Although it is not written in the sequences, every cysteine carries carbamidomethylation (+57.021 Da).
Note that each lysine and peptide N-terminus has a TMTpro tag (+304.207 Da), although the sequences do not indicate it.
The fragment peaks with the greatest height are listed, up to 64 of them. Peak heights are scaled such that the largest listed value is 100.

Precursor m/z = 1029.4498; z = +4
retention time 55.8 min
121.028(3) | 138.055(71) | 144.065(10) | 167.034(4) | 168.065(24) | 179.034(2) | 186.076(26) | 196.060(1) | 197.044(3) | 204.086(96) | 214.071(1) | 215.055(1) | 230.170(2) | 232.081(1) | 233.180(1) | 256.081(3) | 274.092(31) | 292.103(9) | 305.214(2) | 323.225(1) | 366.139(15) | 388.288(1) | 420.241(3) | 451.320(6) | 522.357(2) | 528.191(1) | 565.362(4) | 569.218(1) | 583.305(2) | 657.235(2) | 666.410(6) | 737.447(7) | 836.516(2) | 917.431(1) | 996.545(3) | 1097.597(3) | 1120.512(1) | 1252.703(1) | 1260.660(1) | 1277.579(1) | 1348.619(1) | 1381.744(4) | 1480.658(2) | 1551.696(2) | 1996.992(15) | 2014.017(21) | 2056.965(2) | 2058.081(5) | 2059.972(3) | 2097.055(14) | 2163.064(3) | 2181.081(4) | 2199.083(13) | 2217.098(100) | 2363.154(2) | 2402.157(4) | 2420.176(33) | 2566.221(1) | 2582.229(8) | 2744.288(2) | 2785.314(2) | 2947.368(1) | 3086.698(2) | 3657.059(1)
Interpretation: DYGN[+2100.7615]YTCVATNK
Match confidence: 90%
PTMs: an N-glycan of composition HexNAc5Hex4Fuc1NeuAc1 on N4
Elemental formula: C156[13C]14H270N24[15N]4O85S
Calculated mass: 4113.7738 Da
Precursor mass error: -0.9 ppm
Intensity explained: 82%
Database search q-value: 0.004
Organism: Rattus norvegicus
Measured neutral mass: 4113.770 Da
Residues the ladder does not order: G3-N4
Fragment ions:
121.028(3) "unassigned" | 138.055(71) "oxonium HexNAc fragment" | 144.065(10) "oxonium HexNAc fragment" | 167.034(4) "unassigned" | 168.065(24) "oxonium HexNAc-2H2O" | 179.034(2) "unassigned" | 186.076(26) "oxonium HexNAc-H2O" | 196.060(1) "unassigned" | 197.044(3) "unassigned" | 204.086(96) "oxonium HexNAc" | 214.071(1) "unassigned" | 215.055(1) "unassigned" | 230.170(2) "unassigned" | 232.081(1) "unassigned" | 233.180(1) "unassigned" | 256.081(3) "unassigned" | 274.092(31) "oxonium NeuAc-H2O" | 292.103(9) "oxonium NeuAc" | 305.214(2) "tag ion" | 323.225(1) "unassigned" | 366.139(15) "oxonium HexHexNAc" | 388.288(1) "unassigned" | 420.241(3) "b1" | 451.320(6) "y1" | 522.357(2) "unassigned" | 528.191(1) "oxonium Hex2HexNAc" | 565.362(4) "y2" | 569.218(1) "unassigned" | 583.305(2) "b2" | 657.235(2) "oxonium HexHexNAcNeuAc" | 666.410(6) "y3" | 737.447(7) "y4" | 836.516(2) "y5" | 917.431(1) "b5" | 996.545(3) "y6" | 1097.597(3) "y7" | 1120.512(1) "unassigned" | 1252.703(1) "unassigned" | 1260.660(1) "y8" | 1277.579(1) "b8" | 1348.619(1) "b9" | 1381.744(4) "unassigned" | 1480.658(2) "unassigned" | 1551.696(2) "unassigned" | 1996.992(15) "unassigned" | 2014.017(21) "Y0" | 2056.965(2) "unassigned" | 2058.081(5) "unassigned" | 2059.972(3) "unassigned" | 2097.055(14) "unassigned" | 2163.064(3) "unassigned" | 2181.081(4) "unassigned" | 2199.083(13) "unassigned" | 2217.098(100) "Y1" | 2363.154(2) "Y1+Fuc" | 2402.157(4) "unassigned" | 2420.176(33) "Y2" | 2566.221(1) "Y2+Fuc" | 2582.229(8) "Y3" | 2744.288(2) "Y4" | 2785.314(2) "unassigned" | 2947.368(1) "unassigned" | 3086.698(2) "unassigned" | 3657.059(1) "unassigned"

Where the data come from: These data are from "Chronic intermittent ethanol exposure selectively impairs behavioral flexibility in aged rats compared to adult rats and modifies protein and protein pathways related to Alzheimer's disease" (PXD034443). Taxonomy: Rattus norvegicus. Recorded for this sample: material: hippocampus; time: aged (70 weeks old at start); tmt mix: ethanol gavage and water gavage rats; fraction: 20. enzyme=trypsin. Acquired on Q Exactive HF.